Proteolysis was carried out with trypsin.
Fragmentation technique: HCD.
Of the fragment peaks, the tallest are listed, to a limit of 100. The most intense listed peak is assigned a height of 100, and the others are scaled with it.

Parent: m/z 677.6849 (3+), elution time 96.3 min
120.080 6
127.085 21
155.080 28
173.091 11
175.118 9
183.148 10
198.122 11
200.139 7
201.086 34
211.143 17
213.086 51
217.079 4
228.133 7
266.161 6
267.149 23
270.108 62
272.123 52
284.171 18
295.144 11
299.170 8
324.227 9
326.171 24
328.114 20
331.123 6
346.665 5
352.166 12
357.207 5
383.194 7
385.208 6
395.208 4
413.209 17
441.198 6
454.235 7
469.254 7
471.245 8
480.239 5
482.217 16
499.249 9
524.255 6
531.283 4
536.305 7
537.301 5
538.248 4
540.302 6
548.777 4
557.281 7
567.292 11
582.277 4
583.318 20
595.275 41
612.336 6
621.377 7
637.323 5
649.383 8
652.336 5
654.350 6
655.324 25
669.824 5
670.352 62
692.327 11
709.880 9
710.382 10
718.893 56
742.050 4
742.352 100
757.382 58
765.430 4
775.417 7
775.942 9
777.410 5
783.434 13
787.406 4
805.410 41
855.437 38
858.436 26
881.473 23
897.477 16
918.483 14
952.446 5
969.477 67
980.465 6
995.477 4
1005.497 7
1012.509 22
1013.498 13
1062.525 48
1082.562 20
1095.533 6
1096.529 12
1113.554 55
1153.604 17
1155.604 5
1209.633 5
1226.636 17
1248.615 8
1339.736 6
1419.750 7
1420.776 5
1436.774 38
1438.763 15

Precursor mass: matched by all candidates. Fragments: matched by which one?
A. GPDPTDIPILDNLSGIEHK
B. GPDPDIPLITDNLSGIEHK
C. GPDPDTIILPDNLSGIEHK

GPDPDIPLITDNLSGIEHK, candidate B. Matched b and y ions per candidate: 11 for A, 21 for B and 11 for C.

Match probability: 0.98
Interpreted peaks: 127.085 is a2; 155.080 is b2; 183.148 is internal IP-CO; 200.139 is internal NL-CO; 211.143 is internal IP; 213.086 is internal PD; 228.133 is internal NL; 266.161 is y2-H2O; 267.149 is y2-NH3; 270.108 is b3; 284.171 is y2; 324.227 is internal IPL; 326.171 is internal PDI; 328.114 is internal DPD; 331.123 is internal TDN; 395.208 is y3-H2O; 413.209 is y3; 441.198 is internal DPDI; 536.305 is internal PDIPL; 538.248 is internal PDPDI; 540.302 is internal PLITD; 557.281 is y10 2+; 583.318 is y5; 595.275 is b6; 652.336 is y6-H2O; 654.350 is internal PLITDN; 670.352 is y6; 692.327 is b7; 709.880 is y13-H2O 2+; 710.382 is y13-NH3 2+; 718.893 is y13 2+; 765.430 is y7-H2O; 777.410 is a8; 783.434 is y7; 787.406 is b8-H2O; 805.410 is b8; 881.473 is y16 2+; 897.477 is y8; 918.483 is b9; 995.477 is y9-NH3; 1012.509 is y9; 1095.533 is y10-H2O; 1096.529 is y10-NH3; 1113.554 is y10; 1226.636 is y11; 1248.615 is b12; 1339.736 is y12; 1419.750 is y13-NH3; 1436.774 is y13